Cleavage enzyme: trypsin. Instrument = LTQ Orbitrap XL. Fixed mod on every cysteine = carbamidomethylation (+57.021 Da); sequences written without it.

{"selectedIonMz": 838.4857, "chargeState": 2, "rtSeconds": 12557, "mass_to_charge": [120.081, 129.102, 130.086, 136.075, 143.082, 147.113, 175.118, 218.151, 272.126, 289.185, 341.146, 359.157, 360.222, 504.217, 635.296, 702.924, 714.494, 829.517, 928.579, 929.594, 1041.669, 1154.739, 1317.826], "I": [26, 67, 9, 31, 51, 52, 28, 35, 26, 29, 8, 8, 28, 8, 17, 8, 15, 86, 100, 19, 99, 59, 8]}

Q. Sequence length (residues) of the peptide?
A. Number of residues: 16.

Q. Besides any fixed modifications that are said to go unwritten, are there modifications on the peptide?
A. None to report.

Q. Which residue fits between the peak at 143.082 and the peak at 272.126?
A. A residue mass of 129.043, that of glutamate (E), matches the observed gap of 129.044.

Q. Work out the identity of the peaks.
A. 147.11 y1, 218.15 y2, 289.19 y3, 360.22 y4, 714.49 y7, 829.52 y8, 928.58 y9, 1041.67 y10, 1154.74 y11, 1317.83 y12, 702.92 y13 2+, 143.08 b2, 272.13 b3, 359.16 b4, 635.30 b6, 129.10 y1-H2O, 130.09 y1-NH3, 341.15 b4-H2O, 504.22 b5-H2O, 136.08 imm. Y

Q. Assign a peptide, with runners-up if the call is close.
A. AAESYLLVDKLLAAAK (0.99)

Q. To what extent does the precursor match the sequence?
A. The computed m/z is 838.4851; the error is therefore +0.7 ppm.

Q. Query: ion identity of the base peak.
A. m/z 928.579 = y9; the last 9 residues (VDKLLAAAK), charge 1+.

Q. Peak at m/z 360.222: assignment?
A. At m/z 360.222: y4, corresponding to the last 4 residues (AAAK), charge 1+.

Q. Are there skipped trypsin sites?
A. Yes, 1; the enzyme did not cut after K10.